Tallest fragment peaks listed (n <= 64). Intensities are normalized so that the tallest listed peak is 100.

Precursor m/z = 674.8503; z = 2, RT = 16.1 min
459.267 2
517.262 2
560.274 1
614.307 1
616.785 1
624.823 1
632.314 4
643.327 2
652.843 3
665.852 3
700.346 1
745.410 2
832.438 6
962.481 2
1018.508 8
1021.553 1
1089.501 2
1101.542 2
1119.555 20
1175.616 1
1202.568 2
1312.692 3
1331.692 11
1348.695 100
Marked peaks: b(5) at 517.262, y(10)^2+ at 560.274, y(5)-H2O at 614.307, y(5) at 632.314, precursor-H2O^2+ at 665.852, b(7)-NH3 at 700.346, y(6) at 745.410, y(7) at 832.438, y(9) at 1018.508, b(10) at 1089.501, y(10)-H2O at 1101.542, y(10) at 1119.555, b(11) at 1202.568, precursor at 1348.695
Proposed sequence: TKTGESIEENIK (confidence 0.99)
Modifications: none
Elemental formula: C56H97N15O23
Intensity explained: 85%
Bonds covered: 7 of 11
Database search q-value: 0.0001
Neutral mass: 1347.686 Da
Order not fixed by the main ion series: T1-K2, G4-E5, E8-N10

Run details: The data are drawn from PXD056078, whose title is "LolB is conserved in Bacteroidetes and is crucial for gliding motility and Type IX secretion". Organism: Flavobacterium johnsoniae. Proteolysis: trypsin. Data acquired on timsTOF Pro.